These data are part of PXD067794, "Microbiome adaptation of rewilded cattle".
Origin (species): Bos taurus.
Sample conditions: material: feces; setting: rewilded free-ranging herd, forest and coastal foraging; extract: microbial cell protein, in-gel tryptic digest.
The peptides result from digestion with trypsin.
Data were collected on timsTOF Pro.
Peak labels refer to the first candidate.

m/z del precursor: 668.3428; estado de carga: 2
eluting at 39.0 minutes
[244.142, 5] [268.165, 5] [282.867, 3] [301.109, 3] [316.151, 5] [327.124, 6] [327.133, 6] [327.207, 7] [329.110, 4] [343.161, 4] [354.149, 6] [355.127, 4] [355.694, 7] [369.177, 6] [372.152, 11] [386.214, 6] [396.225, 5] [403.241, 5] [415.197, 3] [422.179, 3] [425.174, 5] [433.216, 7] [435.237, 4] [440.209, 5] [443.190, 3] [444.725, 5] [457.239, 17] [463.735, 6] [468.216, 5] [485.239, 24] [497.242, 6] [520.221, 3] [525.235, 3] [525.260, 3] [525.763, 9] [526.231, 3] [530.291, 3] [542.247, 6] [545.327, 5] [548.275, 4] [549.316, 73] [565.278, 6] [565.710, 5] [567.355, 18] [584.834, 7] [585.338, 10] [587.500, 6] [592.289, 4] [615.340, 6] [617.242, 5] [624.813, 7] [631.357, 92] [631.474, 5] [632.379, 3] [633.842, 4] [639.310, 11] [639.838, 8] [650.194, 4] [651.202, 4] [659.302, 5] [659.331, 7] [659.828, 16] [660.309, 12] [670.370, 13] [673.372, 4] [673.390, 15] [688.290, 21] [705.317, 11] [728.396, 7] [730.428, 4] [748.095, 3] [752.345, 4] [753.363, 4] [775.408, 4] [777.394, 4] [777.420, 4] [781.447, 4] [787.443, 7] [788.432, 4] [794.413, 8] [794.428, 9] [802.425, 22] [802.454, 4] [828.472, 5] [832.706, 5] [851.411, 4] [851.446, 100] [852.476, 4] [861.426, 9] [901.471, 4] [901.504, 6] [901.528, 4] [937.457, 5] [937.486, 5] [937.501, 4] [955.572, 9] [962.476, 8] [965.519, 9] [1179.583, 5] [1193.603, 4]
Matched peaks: internal-DNI 343.161; b4-17 355.127; b4 372.152; y3 435.237; a5 457.239; b5-17 468.216; b5 485.239; b6-17 525.235; b6 542.247; y5 631.357; precursor-18^2+ 659.331; precursor-17^2+ 659.828; b7-17 688.290; b7 705.317; y6-64 730.428; y6-17 777.394; y7-64 787.443; y6 794.428; y7 851.446; y10 1193.603
Proposed sequence: AADNIGYPVM[+15.9949]IR
Confidence: 0.99
Alternative assignments: nothing close
Modified residues: oxidation on M10 | Calculated mass: 1334.6653 Da | Precursor error: +4.3 ppm | Explained intensity: 39% | Bond coverage: 6 of 11 | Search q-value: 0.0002 | From protein: Carbamoyl-phosphate synthase [ammonia], mitochondrial (CPS1, A0AAA9S1Z9) | Species: Bos taurus